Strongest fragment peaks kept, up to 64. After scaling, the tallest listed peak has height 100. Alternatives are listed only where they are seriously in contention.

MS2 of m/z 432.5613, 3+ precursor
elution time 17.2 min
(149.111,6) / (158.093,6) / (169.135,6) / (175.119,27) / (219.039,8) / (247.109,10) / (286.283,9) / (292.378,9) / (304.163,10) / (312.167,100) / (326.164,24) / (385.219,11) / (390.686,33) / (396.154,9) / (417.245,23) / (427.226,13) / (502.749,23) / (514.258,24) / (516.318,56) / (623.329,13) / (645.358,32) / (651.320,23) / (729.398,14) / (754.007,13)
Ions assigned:
175.119	y(1)
304.163	y(2)
417.245	y(3)
516.318	y(4)
645.358	y(5)
385.219	b(3)
514.258	b(4)
651.320	b(5)
326.164	b(5)^2+
390.686	b(6)^2+
158.093	y(1)-NH3
623.329	a(5)
396.154	int(EHE)
Top hit: LRDEHEVLER, high
Calculated monoisotopic mass: 1294.6630 Da
Intensity explained: 58%
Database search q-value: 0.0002

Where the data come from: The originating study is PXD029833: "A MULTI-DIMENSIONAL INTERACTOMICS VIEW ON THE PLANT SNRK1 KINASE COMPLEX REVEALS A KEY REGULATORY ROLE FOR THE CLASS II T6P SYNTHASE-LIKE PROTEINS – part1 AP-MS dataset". Derived from Arabidopsis thaliana. The proteins were cleaved with trypsin.